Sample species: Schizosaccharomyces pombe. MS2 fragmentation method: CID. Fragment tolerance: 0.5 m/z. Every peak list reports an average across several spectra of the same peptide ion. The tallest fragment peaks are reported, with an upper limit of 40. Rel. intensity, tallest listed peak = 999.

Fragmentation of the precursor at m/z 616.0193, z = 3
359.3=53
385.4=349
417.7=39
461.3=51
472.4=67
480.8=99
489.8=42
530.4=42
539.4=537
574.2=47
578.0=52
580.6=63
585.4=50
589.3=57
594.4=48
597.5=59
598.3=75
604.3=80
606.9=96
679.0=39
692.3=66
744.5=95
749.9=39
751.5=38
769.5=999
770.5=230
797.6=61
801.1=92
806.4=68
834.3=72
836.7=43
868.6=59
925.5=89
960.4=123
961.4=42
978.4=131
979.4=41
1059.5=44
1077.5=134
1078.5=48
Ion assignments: 359.3 is y3 +LAR, 472.4 is y4 +L, 585.4 is y5 +L, 769.5 is y7 +PS, 385.4 is y7 2+, 868.6 is y8 +V, 925.5 is y9 +G, 578.0 is y12 2+ +AAS, 749.9 is y16 2+, 692.3 is b7, 834.3 is b9 +AA, 417.7 is b9 2+, 461.3 is b10 2+ +S, 978.4 is b11 +G, 489.8 is b11 2+, 1077.5 is b12 +V, 539.4 is b12 2+, 744.5 is b16 2+, 801.1 is b17 2+ +L, 751.5 is y7-H2O, 960.4 is b11-H2O, 480.8 is b11-H2O 2+, 1059.5 is b12-H2O, 770.5 is y7 13C, 961.4 is b11-H2O 13C, 979.4 is b11 13C, 1078.5 is b12 13C
Rank 1: YAISSAVAASGVPSLLLAR
Match probability: 99%
Other candidates: -
Formula: C83H140N22O25; Calculated monoisotopic mass: 1845.0360 Da; Explained intensity: 83%; From protein: Large ribosomal subunit protein uL4A (rpl402, P35679); Species: Schizosaccharomyces pombe